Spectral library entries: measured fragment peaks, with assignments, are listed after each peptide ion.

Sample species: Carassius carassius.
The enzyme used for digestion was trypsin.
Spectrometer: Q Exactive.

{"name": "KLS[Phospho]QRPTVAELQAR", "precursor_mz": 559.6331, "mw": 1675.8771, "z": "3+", "MZ": [162.615,175.119,226.118,242.186,272.173,298.186,413.267,418.773,446.773,478.755,485.272,487.297,504.252,510.275,515.298,520.974,546.933,553.955,554.291,570.827,616.338,635.358,640.330,650.392,650.491,660.849,678.364,687.378,690.316,718.360,730.900,734.897,739.913,748.383,786.438,878.457,984.545,1018.533,1116.514,1124.577,1268.704,1337.724,1450.809,1494.108,1561.881,1578.906,1662.111,1676.886], "relInt": [2.2,5.2,1.1,3.7,2.9,1.4,1.3,1.4,1.7,1.2,1.2,3.6,1.1,4.5,1.0,2.2,1.2,2.0,4.3,1.1,6.5,1.7,1.2,1.2,3.0,1.7,1.3,9.9,1.8,2.5,2.1,1.5,2.2,1.4,1.3,1.9,9.3,23.0,2.8,1.9,12.2,62.2,84.6,1.9,42.4,100.0,2.0,22.1], "label": ["","y1","","b2","","b5-H3PO4 2+","","","b8-H3PO4 2+","","","y4","","","","","","precursor-NH3 3+","","y10 2+","y5","","","","","","","y6","","y12 2+","","","","","y7","","y9","","","","y11","y12-H3PO4","y13-H3PO4","","","","","precursor"]}
How sure: 99%

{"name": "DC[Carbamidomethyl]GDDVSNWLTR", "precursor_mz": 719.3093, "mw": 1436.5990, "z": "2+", "MZ": [153.179,159.076,162.508,162.552,162.564,171.112,175.119,185.056,206.058,212.104,213.087,242.077,248.069,265.872,272.172,273.702,276.065,276.167,389.025,389.251,418.690,418.737,426.858,448.111,528.108,531.719,545.133,546.889,563.143,575.332,639.270,650.187,688.887,689.371,776.404,808.330,845.656,875.474,941.402,952.480,990.502,1105.532,1162.552], "relInt": [1.7,3.0,2.4,5.8,2.1,2.0,4.0,3.1,2.1,1.9,2.0,9.6,2.7,2.3,3.4,2.3,19.2,11.1,3.6,10.9,4.4,3.9,3.5,3.7,3.7,5.3,3.7,5.2,3.6,4.1,4.7,10.5,4.7,12.9,81.1,4.1,4.5,17.2,5.0,8.1,40.0,16.5,100.0], "label": ["","","","","","","y1","","","","","","a2","","","","b2","y2","","y3","","","","b4","","","b5-H2O","","b5","y4","","","","y5","y6","","","y7","","","y8","y9","y10"]}
How sure: 99%

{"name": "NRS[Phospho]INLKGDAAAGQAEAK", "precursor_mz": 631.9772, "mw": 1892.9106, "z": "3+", "MZ": [155.081,159.113,162.616,162.876,175.120,181.097,186.124,187.108,199.053,199.072,200.139,201.086,218.150,226.120,235.692,240.133,244.093,254.125,259.094,271.150,301.179,372.186,412.190,418.228,418.766,420.778,453.259,482.246,510.771,539.757,547.009,558.784,567.298,582.776,594.318,603.311,605.656,626.307,650.440,652.391,665.277,667.796,674.342,680.378,730.343,745.383,778.358,816.416,931.446,988.472,1060.096,1272.888,1795.945,1893.906], "relInt": [2.6,3.4,7.2,2.6,3.7,3.8,3.8,3.0,2.8,4.0,3.7,3.9,17.9,4.2,2.8,4.5,3.6,4.4,3.0,5.7,3.6,4.1,3.6,7.5,6.7,4.4,14.6,7.3,5.1,5.2,6.6,7.9,15.3,6.7,6.1,34.3,7.4,20.3,18.5,25.3,17.6,4.9,37.9,34.9,4.7,27.1,39.0,34.8,8.6,79.4,6.0,6.2,100.0,83.2], "label": ["","","","","","","internal KG","","","","y2-H2O","internal AE","y2","","","","internal GDA","b2-NH3","","b2","","internal KGDA","","y4","","","b4-H3PO4","b8 2+","","b9 2+","","y12 2+","b5-H3PO4","","","y6","","precursor-NH3 3+","","","b5","","y7","b6-H3PO4","b14-NH3 2+","y8","b6","y9","y10","y11","","","","precursor"]}
How sure: 99%